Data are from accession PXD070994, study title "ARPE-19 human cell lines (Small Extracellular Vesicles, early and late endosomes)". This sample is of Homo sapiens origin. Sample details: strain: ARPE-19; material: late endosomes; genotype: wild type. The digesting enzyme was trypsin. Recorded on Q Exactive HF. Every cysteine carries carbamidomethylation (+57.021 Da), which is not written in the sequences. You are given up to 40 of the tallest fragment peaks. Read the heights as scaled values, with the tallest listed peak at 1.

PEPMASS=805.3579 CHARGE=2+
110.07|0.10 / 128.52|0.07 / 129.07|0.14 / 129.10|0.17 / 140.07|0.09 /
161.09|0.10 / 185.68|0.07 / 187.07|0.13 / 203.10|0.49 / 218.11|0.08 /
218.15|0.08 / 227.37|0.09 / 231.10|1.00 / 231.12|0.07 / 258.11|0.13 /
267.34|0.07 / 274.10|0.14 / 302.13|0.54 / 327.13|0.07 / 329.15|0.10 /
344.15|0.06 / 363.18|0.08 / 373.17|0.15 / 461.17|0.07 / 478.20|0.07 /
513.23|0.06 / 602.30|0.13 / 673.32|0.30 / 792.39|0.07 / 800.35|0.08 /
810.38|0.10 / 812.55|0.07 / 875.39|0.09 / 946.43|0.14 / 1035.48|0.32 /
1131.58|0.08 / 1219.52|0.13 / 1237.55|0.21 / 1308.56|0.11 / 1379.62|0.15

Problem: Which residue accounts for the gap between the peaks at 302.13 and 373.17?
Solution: Gap 71.04: alanine (A), residue mass 71.04.

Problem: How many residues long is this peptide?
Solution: Length: 17 residues.

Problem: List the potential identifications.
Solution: TEAASDPQHPAASEGAA - almost certain, 99%

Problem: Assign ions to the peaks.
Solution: 110.07 -> H immonium, 129.07 -> internal GA, 161.09 -> y2, 187.07 -> internal EG, 203.10 -> a2, 218.11 -> y3, 231.10 -> b2, 258.11 -> internal EGA, 274.10 -> internal ASD, 302.13 -> b3, 329.15 -> y4-H2O, 363.18 -> internal PQH, 373.17 -> b4, 513.23 -> internal PAASEG, 673.32 -> y8, 800.35 -> b8, 810.38 -> y9, 1035.48 -> y11, 1219.52 -> y13-H2O, 1237.55 -> y13, 1308.56 -> y14, 1379.62 -> y15

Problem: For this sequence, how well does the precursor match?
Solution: The calculated m/z equals 805.3581; accordingly, the error equals -0.2 ppm.